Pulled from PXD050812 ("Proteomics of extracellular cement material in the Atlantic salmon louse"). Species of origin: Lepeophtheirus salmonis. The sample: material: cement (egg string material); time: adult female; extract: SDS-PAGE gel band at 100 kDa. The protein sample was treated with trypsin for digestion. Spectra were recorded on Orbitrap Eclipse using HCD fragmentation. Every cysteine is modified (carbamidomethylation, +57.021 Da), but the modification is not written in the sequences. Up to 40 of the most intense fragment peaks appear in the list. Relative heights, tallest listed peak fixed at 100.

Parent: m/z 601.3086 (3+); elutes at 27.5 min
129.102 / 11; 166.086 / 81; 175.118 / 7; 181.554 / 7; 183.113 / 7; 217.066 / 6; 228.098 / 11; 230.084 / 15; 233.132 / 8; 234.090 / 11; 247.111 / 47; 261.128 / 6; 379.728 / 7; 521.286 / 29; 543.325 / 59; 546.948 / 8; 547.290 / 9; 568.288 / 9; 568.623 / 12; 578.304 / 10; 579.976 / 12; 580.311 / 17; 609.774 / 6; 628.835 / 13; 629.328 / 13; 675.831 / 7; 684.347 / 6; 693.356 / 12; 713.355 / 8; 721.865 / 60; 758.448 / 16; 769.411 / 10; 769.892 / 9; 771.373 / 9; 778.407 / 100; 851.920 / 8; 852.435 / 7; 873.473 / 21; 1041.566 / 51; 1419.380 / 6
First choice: VM(ox)LGETNPKDSAPGTIR
Confidence: 99%
Modified residues: oxidation on M2 | Formula: C75H128N22O27S | Backbone bonds with an ion: 9 of 16 | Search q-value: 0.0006 | Neutral mass: 1800.904 Da | Residues whose order the peaks leave open: P8-A12, P13-I16
Ions assigned:
| m/z | ion |
|---|---|
| 175.118 | y1 |
| 543.325 | y5 |
| 1041.566 | y10 |
| 521.286 | y10 2+ |
| 578.304 | y11 2+ |
| 628.835 | y12 2+ |
| 693.356 | y13 2+ |
| 721.865 | y14 2+ |
| 778.407 | y15 2+ |
| 851.920 | y16 2+ |
| 568.288 | y16 3+ |
| 247.111 | b2 |
| 684.347 | y13-H2O 2+ |
| 713.355 | y14-NH3 2+ |
| 769.411 | y15-H2O 2+ |
| 769.892 | y15-NH3 2+ |
| 183.113 | b2-CH4SO |
| 579.976 | precursor-CH4SO 3+ |
| 233.132 | internal M(ox)L-CO |
| 261.128 | internal M(ox)L |
| 568.623 | y16 3+ iso1 |
| 580.311 | precursor-CH4SO 3+ iso1 |